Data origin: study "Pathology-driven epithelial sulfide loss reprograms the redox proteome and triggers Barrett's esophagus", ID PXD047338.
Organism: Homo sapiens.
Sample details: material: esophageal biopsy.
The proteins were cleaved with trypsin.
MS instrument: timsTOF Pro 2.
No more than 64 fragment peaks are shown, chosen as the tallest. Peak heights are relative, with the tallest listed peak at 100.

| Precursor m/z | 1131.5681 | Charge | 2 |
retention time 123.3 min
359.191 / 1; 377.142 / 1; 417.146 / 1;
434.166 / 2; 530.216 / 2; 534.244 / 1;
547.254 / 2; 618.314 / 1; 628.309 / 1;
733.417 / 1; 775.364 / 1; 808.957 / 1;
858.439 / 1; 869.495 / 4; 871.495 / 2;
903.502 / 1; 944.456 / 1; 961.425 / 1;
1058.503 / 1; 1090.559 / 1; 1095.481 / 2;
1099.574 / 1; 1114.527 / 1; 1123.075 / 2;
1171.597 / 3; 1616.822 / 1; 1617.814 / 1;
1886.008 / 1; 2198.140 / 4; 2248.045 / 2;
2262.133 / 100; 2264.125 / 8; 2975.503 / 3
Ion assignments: {"359.191": "y3-NH3", "377.142": "b3", "417.146": "b4-NH3", "434.166": "b4", "530.216": "b5-NH3", "547.254": "b5", "628.309": "b6-H2O", "775.364": "b7", "858.439": "y16^2+", "869.495": "y8", "1058.503": "b20^2+", "1099.574": "p-CH4SO^2+", "1123.075": "p-NH3^2+", "1616.822": "y15", "1617.814": "y15 M+1", "1886.008": "y18", "2262.133": "p"}
Match: DNFGIVEGLM(ox)TTVHAITATQK (confidence 90%)
Modified residues: oxidation on M10
Error: -6.4 ppm
Cleavages seen: 7 of 20
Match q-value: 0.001
Protein match: Glyceraldehyde-3-phosphate dehydrogenase (GAPDH, P04406)
Position in protein: 166-186
Protein's organism: Homo sapiens
Precursor neutral mass: 2261.122 Da